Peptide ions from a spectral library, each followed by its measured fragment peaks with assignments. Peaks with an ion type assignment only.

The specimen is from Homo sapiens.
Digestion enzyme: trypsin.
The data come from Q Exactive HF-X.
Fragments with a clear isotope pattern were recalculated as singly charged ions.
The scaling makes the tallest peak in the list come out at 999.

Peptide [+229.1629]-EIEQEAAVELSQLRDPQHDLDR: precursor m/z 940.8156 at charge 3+
110.071 115 imm H
175.119 797 y1
201.087 199 internal EA
226.119 126 internal PQ
230.170 405 intact tag
272.122 154 internal EAA
331.218 141 a1
359.213 391 b1
403.230 471 y3
472.297 136 b2
601.340 211 b3
729.398 155 b4
858.441 348 b5
880.428 999 y7
929.478 322 b6
1000.515 322 b7
1099.584 138 b8
1592.813 113 y13
1941.014 829 b15
2166.133 113 b17
Assignment confidence: confident

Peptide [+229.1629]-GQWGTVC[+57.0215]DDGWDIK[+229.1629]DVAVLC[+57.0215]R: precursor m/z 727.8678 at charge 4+
133.043 349 imm C(cam)
159.092 644 imm W
175.119 323 y1
230.170 999 intact tag
415.250 513 b2
573.336 275 a3
601.330 364 b3
618.340 425 y5
658.351 548 b4
717.408 355 y6
731.404 217 a5
741.390 634 b5-H2O
759.400 748 b5
858.469 218 b6
1189.693 347 y8
1302.777 690 y9
1417.807 658 y10
1603.880 262 y11
1660.904 813 y12
1775.928 419 y13
1890.958 457 y14
2050.984 500 y15
Assignment confidence: confident

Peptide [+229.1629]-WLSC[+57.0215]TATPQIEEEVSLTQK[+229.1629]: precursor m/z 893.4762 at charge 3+
230.170 657 intact tag
339.202 173 internal PQI
376.275 456 y1
416.249 117 b1
468.244 137 internal PQIE
504.334 306 y2
529.334 116 b2
605.382 560 y3
718.466 186 y4
805.499 432 y5
877.441 174 b5
904.566 125 y6
948.481 430 b6
1021.533 110 a7
1031.520 107 b7-H2O
1049.528 999 b7
1256.628 112 b9-H2O
1274.639 169 b9
Assignment confidence: confident

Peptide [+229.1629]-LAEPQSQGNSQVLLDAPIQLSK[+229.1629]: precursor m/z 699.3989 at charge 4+
101.071 145 imm Q
183.149 246 internal PI-CO
211.144 130 internal PI
216.098 167 internal QS
226.119 142 internal PQ
230.170 422 intact tag
339.203 221 internal PIQ
342.202 82 internal LLD
343.254 152 b1
376.276 461 y1
414.291 154 b2
463.308 850 y2
543.334 999 b3
576.392 490 y3
686.440 184 y4-H2O
687.423 137 y4-NH3
704.451 404 y4
768.446 451 b5
855.478 174 b6
914.588 294 y6
983.537 143 b7
1040.557 147 b8
1223.619 102 b10-H2O
1241.633 182 b10
1351.677 83 b11-H2O
1451.737 101 b12-NH3
1468.759 167 b12
Assignment confidence: confident